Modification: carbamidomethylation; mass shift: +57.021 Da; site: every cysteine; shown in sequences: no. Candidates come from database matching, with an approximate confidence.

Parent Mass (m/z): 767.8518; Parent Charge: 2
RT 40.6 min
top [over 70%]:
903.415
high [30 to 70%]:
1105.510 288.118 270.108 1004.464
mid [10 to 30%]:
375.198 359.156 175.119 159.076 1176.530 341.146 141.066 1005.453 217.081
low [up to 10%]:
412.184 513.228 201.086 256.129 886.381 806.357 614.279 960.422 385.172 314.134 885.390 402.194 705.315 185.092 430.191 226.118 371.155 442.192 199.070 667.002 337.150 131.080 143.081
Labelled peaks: 903.415 [y8]; 1105.510 [y10]; 288.118 [b3]; 270.108 [b3-18]; 1004.464 [y9]; 375.198 [y3]; 359.156 [b4]; 175.119 [y1]; 159.076 [b2]; 341.146 [b4-18]; 141.066 [b2-18]; 217.081 [int(SE)]; 412.184 [b5-18]; 513.228 [b6-18]; 201.086 [int(EA)]; 886.381 [y8-17]; 806.357 [y7]; 614.279 [b7-18]; 705.315 [y6]; 430.191 [b5]; 199.070 [int(SE-18)]; 131.080 [a2]; 143.081 [int(AA)]
Putative peptide: ASEAATTPTTNDAER
Est. probability: 99%
Bond coverage: 10 of 14

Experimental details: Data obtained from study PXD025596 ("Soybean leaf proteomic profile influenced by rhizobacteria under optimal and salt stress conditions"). Biological source: Glycine max. Experimental condition: material: leaf; setting: growth chamber, vermiculite; time: 28 days after planting. Protein cleavage by trypsin. The mass spectrometer used for acquisition was Q Exactive HF.